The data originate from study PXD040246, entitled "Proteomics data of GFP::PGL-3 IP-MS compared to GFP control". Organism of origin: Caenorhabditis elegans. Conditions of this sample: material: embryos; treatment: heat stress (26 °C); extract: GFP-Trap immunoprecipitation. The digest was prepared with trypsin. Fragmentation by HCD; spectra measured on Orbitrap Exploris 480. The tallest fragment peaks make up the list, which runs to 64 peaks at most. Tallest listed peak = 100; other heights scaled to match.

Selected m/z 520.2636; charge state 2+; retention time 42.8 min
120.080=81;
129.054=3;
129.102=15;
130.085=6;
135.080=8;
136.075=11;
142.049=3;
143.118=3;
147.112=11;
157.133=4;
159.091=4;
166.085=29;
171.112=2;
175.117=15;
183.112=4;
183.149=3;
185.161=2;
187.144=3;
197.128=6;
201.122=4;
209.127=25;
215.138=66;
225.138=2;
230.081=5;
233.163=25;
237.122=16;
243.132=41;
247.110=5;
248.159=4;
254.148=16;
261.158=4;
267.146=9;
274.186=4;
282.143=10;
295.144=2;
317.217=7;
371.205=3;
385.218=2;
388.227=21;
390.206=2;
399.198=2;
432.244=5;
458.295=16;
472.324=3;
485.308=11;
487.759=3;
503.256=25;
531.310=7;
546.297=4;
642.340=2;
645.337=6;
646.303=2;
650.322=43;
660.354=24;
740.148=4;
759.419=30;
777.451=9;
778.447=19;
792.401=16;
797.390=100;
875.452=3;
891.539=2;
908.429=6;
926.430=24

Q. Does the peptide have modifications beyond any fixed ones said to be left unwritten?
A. No, none to report.

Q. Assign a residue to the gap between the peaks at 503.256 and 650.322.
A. The separation is 147.066, consistent with phenylalanine (F) at residue mass 147.068.

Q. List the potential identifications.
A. LEFFDNVR - 0.99

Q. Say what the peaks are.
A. imm(F) 120.08, y1 175.12, a2 215.14, b2 243.13, int. FF-CO 267.15, y2 274.19, int. FF 295.14, y3-NH3 371.21, y3 388.23, b3 390.21, y6++ 399.20, y4 503.26, y5 650.32, y6 797.39, y7-H2O 908.43, y7 926.43

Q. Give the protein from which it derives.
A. DH domain-containing protein (rhgf-3, A0A0K3AQN0), residues 1271 to 1278.

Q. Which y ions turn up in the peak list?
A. y1, y2, y3, y4, y5, y6 and y7.